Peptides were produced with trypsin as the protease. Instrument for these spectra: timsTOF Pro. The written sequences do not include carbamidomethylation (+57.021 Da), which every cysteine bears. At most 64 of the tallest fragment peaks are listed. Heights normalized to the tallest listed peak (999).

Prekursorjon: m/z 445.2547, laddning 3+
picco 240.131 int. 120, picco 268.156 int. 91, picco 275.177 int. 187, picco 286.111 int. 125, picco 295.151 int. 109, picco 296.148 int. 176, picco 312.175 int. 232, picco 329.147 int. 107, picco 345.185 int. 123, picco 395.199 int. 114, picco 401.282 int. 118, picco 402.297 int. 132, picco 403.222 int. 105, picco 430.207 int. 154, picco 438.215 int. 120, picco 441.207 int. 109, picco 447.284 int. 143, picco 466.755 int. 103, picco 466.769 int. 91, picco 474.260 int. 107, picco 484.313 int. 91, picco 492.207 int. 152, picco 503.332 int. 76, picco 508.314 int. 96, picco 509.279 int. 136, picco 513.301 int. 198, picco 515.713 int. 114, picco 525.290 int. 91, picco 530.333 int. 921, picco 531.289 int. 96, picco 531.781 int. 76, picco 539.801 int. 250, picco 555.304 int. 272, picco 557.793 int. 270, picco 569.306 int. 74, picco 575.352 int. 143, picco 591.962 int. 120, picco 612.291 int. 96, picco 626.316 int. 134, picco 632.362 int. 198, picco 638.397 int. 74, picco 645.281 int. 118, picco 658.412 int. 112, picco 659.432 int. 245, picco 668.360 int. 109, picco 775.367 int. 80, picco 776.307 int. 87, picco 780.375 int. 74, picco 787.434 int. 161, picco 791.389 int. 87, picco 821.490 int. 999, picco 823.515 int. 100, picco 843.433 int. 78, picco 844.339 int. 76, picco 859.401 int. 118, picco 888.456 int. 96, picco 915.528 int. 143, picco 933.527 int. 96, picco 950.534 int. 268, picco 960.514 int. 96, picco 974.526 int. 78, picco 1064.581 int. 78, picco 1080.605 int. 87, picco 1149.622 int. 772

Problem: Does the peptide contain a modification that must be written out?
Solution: No reportable modification.

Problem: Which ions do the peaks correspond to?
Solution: 401.282 -> y3 +LLR, 530.333 -> y4 +E, 658.412 -> y5 +K, 821.490 -> y6 +Y, 950.534 -> y7 +E, 539.801 -> y8^2 +Q, 1149.622 -> y9 +A, 513.301 -> y4-NH3, 466.769 -> y7-H2O^2, 531.289 -> y8-NH3^2, 329.147 -> int. AQE, 484.313 -> int. KELL, 492.207 -> int. AQEY

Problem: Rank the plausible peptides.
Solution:
  AIAQEYKELLR | almost certain

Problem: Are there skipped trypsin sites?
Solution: 1 skipped, after K7.